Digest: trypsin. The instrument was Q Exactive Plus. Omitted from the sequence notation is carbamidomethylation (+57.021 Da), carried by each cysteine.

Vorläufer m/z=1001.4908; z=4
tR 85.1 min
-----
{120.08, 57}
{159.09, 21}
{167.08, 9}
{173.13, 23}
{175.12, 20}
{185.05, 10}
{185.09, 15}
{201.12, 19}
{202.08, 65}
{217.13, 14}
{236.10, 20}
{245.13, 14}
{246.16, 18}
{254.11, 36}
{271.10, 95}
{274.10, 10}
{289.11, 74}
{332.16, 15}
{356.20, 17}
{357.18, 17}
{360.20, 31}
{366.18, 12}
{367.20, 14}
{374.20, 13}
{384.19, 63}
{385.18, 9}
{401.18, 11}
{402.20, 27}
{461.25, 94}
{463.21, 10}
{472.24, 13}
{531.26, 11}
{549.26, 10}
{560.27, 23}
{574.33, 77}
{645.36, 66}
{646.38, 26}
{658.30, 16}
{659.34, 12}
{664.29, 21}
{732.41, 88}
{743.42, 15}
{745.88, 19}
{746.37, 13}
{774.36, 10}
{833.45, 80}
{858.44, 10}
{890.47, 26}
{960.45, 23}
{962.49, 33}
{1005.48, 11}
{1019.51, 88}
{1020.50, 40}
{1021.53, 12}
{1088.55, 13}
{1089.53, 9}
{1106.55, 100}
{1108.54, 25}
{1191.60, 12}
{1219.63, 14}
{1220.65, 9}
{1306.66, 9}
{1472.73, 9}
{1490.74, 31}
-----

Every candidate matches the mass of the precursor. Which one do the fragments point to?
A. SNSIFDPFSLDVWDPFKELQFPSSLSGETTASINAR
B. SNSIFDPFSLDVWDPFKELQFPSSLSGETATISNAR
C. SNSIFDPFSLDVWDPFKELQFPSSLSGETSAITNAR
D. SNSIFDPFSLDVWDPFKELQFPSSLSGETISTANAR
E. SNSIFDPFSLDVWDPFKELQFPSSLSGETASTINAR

C - SNSIFDPFSLDVWDPFKELQFPSSLSGETSAITNAR. Matched ions (b and y): 18 for A, 18 for B, 21 for C, 18 for D and 19 for E.

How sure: 99%
Assigned peaks: 175.12: y1, 246.16: y2, 360.20: y3, 461.25: y4, 574.33: y5, 645.36: y6, 732.41: y7, 833.45: y8, 962.49: y9, 1019.51: y10, 1106.55: y11, 1219.63: y12, 1306.66: y13, 1490.74: y15, 745.88: y15^2, 202.08: b2, 289.11: b3, 402.20: b4, 549.26: b5, 664.29: b6, 1108.54: b10, 1088.55: y11-18, 1089.53: y11-17, 1472.73: y15-18, 185.05: b2-17, 271.10: b3-18, 384.19: b4-18, 385.18: b4-17, 531.26: b5-18, 167.08: int PS-18, 173.13: int SI-28, 185.09: int PS, 201.12: int SI, 217.13: int PF-28, 245.13: int PF, 274.10: int SGE, 332.16: int PFS, 401.18: int DVW, 472.24: int PSSLS, 560.27: int PFSLD, 659.34: int PFSLDV, 120.08: Imm-F, 159.09: Imm-W